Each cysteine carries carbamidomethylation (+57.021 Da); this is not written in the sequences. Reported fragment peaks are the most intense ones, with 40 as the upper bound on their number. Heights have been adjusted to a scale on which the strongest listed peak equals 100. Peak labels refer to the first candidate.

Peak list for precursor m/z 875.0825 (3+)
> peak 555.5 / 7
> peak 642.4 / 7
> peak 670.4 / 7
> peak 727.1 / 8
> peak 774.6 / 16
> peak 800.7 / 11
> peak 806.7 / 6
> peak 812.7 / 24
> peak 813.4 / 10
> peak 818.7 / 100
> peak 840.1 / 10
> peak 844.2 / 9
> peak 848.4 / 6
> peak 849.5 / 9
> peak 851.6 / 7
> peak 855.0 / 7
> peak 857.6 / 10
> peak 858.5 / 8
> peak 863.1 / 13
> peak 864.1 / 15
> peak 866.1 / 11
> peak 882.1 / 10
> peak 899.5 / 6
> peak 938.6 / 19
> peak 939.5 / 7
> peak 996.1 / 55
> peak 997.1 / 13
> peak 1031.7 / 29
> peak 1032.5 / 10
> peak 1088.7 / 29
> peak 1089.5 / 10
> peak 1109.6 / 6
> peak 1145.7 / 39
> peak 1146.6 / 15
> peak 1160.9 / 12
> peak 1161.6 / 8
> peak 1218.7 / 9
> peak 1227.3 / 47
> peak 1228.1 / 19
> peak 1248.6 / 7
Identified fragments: 642.4 -> y6; 899.5 -> y9 +SAV; 1109.6 -> y11 +PL; 555.5 -> y11++; 670.4 -> y13++ +DD; 727.1 -> y14++ +L; 800.7 -> y15++ +M(+15.99); 882.1 -> y16++ +Y; 938.6 -> y17++ +I; 996.1 -> y18++ +D; 1031.7 -> y19++ +A; 1088.7 -> y20++ +N; 1145.7 -> y21++ +N; 1227.3 -> y22++ +Y; 818.7 -> y22+++; 851.6 -> y23+++ +V; 806.7 -> b14++; 863.1 -> b15++ +L; 1160.9 -> b21++
Peptide: AVYNNADIYM(+15.99)LDDPLSAVDSHVGK
ID confidence: 99%
Molecular formula: C114H175N29O40S
Theoretical neutral mass: 2622.2272 Da
Matched intensity: 64%
Backbone bonds with an ion: 16 of 23
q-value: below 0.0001
Measured neutral mass: 2622.226 Da
Order not fixed by the main ion series: S16-V18, D19-H21, V22-K24

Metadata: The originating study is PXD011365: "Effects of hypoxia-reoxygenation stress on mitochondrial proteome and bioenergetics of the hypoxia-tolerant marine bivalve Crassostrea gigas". Source species: Magallana gigas. Digestion protease: trypsin. Expect fragment mass errors of up to 0.5 m/z.